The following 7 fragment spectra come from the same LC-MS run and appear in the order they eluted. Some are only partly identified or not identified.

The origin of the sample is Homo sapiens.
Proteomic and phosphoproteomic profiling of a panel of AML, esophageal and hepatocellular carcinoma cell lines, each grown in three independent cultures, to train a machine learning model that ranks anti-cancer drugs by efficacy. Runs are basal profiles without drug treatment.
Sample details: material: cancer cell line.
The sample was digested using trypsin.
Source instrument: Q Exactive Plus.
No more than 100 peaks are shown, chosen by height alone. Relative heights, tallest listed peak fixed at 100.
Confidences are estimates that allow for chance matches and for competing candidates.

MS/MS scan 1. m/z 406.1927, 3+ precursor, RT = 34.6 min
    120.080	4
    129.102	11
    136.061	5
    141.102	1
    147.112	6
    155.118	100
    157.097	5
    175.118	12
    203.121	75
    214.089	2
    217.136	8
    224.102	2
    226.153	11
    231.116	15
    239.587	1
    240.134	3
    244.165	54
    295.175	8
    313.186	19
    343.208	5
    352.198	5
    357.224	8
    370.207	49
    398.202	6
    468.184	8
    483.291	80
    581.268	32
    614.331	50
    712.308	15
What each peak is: 483.291 = b5 | 370.207 = b4 | 313.186 = b3 | 129.102 = y1-H2O | 226.153 = b2 | 295.175 = b3-H2O | 147.112 = y1 | 352.198 = b4-H2O | 157.097 = b3²⁺
Candidates: {"KPSGLQYES(ph)K": "70%", "KPSGLQY(ph)ESK": "25%"}
The peaks do not settle the modification site.
Protein: BRD4-interacting chromatin-remodeling complex-associated protein (BICRA, Q9NZM4)
Taxon: Homo sapiens

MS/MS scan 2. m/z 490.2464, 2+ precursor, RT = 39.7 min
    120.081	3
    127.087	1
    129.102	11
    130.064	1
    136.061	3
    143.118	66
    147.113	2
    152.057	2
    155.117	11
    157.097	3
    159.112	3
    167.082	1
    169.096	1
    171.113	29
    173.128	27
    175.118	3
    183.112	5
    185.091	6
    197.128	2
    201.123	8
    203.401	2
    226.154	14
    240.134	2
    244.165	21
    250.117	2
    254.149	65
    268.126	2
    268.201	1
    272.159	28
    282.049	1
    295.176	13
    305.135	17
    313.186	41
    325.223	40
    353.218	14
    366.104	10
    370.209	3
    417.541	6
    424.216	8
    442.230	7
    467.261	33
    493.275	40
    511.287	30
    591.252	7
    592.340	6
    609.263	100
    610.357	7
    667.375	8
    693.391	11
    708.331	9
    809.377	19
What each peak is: 609.263 = y5 | 143.118 = a2 | 254.149 = b3-H2O | 313.186 = y3-H3PO4 | 511.287 = y5-H3PO4 | 171.113 = b2 | 272.159 = b3 | 173.128 = internal TV-CO | 244.165 = y2 | 809.377 = y7 | 305.135 = y5²⁺ | 226.154 = y2-H2O | 353.218 = b4-H2O | 129.102 = y1-H2O | 366.104 = internal PTS(ph) | 708.331 = y6 | 201.123 = internal TV | 591.252 = y5-H2O | 610.357 = y6-H3PO4 | 183.112 = internal TV-H2O | 197.128 = internal VP | 147.113 = y1
Candidates: {"GLTVPTS(ph)PK": "99%"}
Modifications: phosphorylation on S7
Elemental formula: C40H71N10O16P
Share of listed intensity explained: 70%
Protein: Programmed cell death protein 4 (PDCD4, Q53EL6)
Taxon: Homo sapiens

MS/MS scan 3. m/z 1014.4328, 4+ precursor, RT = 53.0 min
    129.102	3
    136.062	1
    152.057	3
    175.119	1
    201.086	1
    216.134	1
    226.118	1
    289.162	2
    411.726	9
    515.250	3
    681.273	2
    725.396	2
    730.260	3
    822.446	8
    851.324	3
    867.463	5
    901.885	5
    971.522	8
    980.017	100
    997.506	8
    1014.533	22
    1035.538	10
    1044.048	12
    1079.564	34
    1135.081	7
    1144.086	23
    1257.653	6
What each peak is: 980.017 = y17²⁺ | 1079.564 = y19²⁺ | 1144.086 = y20²⁺ | 1044.048 = y18²⁺ | 1035.538 = y18-NH3²⁺ | 411.726 = y7²⁺ | 822.446 = y7 | 1135.081 = y20-H2O²⁺ | 1257.653 = y22²⁺ | 867.463 = y15²⁺ | 725.396 = y6 | 289.162 = y2 | 175.119 = y1 | 201.086 = internal EA | 226.118 = internal QP
Candidates: {"S(ph)KKS(ph)AS(ph)SES(ph)EAENLEAQPQSTVRPEEIPPIPENR": "15%", "S(ph)KKS(ph)ASS(ph)ES(ph)EAENLEAQPQSTVRPEEIPPIPENR": "15%", "S(ph)KKSAS(ph)S(ph)ES(ph)EAENLEAQPQSTVRPEEIPPIPENR": "15%", "SKKS(ph)AS(ph)S(ph)ES(ph)EAENLEAQPQSTVRPEEIPPIPENR": "15%"}
The peaks do not settle the modification site.

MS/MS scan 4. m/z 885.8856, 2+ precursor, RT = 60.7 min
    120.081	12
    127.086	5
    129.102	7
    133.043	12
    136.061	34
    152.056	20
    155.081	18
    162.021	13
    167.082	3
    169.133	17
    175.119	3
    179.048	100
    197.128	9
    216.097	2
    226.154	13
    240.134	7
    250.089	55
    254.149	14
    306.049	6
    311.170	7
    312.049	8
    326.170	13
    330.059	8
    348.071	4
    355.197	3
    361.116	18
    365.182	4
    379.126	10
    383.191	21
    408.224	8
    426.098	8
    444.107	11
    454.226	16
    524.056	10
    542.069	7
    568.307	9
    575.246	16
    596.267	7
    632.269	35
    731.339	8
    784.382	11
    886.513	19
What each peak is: 179.048 = y1 | 250.089 = y2 | 632.269 = y6 | 383.191 = internal GPVE | 361.116 = y3-H2O | 155.081 = internal GP | 169.133 = internal PV-CO | 575.246 = y5 | 254.149 = internal VGP | 326.170 = internal PVE | 133.043 = imm. C(cam) | 784.382 = b9-H3PO4 | 379.126 = y3 | 568.307 = b7-H2O | 197.128 = internal PV | 731.339 = y7 | 240.134 = b3-H2O | 311.170 = b4-H2O | 127.086 = internal GP-CO | 216.097 = internal SAG
Candidates: {"GLSAGSLS(ph)ESAVGPVEAC(cam)": "30%", "GLSAGSLSES(ph)AVGPVEAC(cam)": "25%", "GLSAGS(ph)LSESAVGPVEAC(cam)": "20%", "GLS(ph)AGSLSESAVGPVEAC(cam)": "10%"}
The peaks do not settle the modification site.
Protein: Cerebral cavernous malformations 2 protein (CCM2, Q9BSQ5)
Taxon: Homo sapiens

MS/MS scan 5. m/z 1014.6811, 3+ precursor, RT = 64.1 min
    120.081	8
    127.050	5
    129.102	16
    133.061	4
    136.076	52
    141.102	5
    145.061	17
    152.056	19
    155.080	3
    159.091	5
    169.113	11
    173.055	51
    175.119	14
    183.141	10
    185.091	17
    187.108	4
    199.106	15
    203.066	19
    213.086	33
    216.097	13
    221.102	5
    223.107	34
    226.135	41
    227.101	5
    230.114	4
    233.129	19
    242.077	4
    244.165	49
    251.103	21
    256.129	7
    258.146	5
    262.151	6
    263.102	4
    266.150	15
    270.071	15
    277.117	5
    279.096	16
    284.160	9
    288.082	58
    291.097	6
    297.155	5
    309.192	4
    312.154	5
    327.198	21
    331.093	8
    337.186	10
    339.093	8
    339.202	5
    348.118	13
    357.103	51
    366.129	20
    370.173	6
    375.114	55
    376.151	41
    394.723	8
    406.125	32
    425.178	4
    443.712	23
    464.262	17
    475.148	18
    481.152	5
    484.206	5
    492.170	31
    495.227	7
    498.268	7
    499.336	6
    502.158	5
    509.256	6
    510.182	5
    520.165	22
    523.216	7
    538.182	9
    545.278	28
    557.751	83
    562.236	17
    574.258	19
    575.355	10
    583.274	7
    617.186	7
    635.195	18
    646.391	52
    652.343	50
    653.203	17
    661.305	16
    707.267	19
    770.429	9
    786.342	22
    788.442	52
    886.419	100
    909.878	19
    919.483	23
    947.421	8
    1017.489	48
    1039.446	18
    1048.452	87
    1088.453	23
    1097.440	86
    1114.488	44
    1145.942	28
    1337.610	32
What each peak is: 886.419 = y7 | 288.082 = b3 | 375.114 = b4 | 788.442 = y7-H3PO4 | 136.076 = imm. Y | 173.055 = b2 | 357.103 = b4-H2O | 244.165 = y2 | 376.151 = internal YDP | 443.712 = y7²⁺ | 919.483 = y8-H3PO4 | 520.165 = b5-H2O | 327.198 = y3-H3PO4 | 366.129 = internal DSY | 635.195 = b6-H2O | 562.236 = y4 | 464.262 = y4-H3PO4 | 145.061 = a2 | 653.203 = b6 | 129.102 = y1-H2O | 661.305 = y5 | 270.071 = b3-H2O | 348.118 = internal DSY-H2O | 538.182 = b5 | 394.723 = y7-H3PO4²⁺ | 120.081 = imm. F | 523.216 = internal PYDF | 481.152 = internal DSYD | 510.182 = a5 | 425.178 = y3
Candidates: {"DGDSYDPYDFS(ph)DT(ph)EEEMPQVHT(ph)PK": "30%", "DGDSYDPY(ph)DFSDT(ph)EEEMPQVHT(ph)PK": "30%", "DGDSYDPY(ph)DFS(ph)DTEEEMPQVHT(ph)PK": "25%"}
The peaks do not settle the modification site.
Protein: DNA replication licensing factor MCM3 (MCM3, P25205)
Taxon: Homo sapiens

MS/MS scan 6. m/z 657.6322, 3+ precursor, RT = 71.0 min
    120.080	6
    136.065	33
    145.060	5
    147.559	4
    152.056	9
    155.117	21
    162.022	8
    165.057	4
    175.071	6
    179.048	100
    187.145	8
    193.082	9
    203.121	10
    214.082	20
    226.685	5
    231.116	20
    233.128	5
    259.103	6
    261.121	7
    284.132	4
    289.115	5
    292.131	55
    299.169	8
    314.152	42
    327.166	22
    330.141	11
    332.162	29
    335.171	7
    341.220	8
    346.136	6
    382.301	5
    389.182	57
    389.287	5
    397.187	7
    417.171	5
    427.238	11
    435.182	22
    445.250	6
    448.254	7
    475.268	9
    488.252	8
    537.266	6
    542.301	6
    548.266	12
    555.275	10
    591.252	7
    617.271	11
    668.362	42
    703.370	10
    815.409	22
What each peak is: 179.048 = y1 | 389.182 = internal PYQ | 292.131 = y2 | 314.152 = b3-H2O | 332.162 = b3 | 815.409 = b7-H2O | 231.116 = b2 | 427.238 = b4-H2O | 617.271 = internal PYQPM | 203.121 = a2 | 488.252 = y4 | 261.121 = internal PY | 397.187 = internal PMPA | 542.301 = b5 | 445.250 = b4 | 233.128 = internal PY-CO
Candidates: {"VMTIPYQPMPASS(ph)PVIC(cam)": "75%", "VMTIPYQPMPAS(ph)SPVIC(cam)": "15%"}
The peaks do not settle the modification site.
Protein: Poly(rC)-binding protein 1 (PCBP1, Q15365)
Taxon: Homo sapiens

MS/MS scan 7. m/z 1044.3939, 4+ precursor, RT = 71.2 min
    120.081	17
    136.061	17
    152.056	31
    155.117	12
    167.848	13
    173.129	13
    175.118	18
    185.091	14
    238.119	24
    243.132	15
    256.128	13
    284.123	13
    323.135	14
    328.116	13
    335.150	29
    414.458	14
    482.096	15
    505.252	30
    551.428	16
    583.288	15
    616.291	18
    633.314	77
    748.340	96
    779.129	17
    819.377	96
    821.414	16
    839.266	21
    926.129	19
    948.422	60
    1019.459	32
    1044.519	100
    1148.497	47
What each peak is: 748.340 = y6 | 819.377 = y7 | 633.314 = y5 | 948.422 = y8 | 1148.497 = y10 | 1019.459 = y9 | 505.252 = y4 | 335.150 = y2 | 238.119 = internal PAS-H2O | 175.118 = y1 | 616.291 = y5-NH3 | 583.288 = b5 | 243.132 = internal LE | 284.123 = internal DPA | 256.128 = internal PAS
Candidates: {"EAPERPS(ph)LEDTEPS(ph)DS(ph)GDEMMDPASLEAEADQGLC(cam)R": "20%", "EAPERPS(ph)LEDT(ph)EPSDS(ph)GDEMMDPASLEAEADQGLC(cam)R": "10%", "EAPERPS(ph)LEDT(ph)EPS(ph)DSGDEMMDPASLEAEADQGLC(cam)R": "10%", "EAPERPS(ph)LEDTEPS(ph)DSGDEMMDPAS(ph)LEAEADQGLC(cam)R": "10%"}
The peaks do not settle the modification site.